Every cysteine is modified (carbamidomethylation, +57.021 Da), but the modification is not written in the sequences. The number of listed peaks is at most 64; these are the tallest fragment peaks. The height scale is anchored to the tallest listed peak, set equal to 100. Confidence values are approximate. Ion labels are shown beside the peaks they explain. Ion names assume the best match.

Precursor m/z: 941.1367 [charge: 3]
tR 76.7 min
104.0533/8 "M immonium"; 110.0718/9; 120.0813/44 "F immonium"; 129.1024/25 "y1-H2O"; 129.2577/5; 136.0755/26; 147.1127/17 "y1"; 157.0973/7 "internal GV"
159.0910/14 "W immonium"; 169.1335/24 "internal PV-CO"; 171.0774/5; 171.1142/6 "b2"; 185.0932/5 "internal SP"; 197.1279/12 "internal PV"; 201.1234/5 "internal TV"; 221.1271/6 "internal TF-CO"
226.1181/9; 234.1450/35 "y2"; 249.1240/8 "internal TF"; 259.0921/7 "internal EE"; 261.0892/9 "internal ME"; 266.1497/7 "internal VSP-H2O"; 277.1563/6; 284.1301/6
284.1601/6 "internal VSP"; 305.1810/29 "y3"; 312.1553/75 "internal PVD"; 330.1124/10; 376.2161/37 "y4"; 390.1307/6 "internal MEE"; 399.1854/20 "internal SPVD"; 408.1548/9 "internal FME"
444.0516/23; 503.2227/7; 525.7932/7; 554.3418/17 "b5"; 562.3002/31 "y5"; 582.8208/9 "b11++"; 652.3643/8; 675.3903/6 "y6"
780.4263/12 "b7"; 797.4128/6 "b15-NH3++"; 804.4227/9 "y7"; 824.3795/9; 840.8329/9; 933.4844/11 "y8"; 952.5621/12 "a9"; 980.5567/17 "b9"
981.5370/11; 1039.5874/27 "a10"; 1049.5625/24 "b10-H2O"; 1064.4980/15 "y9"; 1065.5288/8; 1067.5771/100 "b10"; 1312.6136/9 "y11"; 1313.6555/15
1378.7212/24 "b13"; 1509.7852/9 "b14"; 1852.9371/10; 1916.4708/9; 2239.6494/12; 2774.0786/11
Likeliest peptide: LGVQRPETVSPVDMTFMEELWAASK - 99%
Modifications: none
Precursor error: +2.0 ppm
Share of listed intensity explained: 78%
Bond coverage: 17 of 24
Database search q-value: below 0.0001
Neutral mass: 2820.388 Da
Order taken from the database: L1-G2, V3-R5, P6-E7, T8-V9, V12-D13, T15-F16

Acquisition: Recorded for this sample: material: cell pellet. The sample was digested using trypsin. What were the spectra measured on? Q Exactive.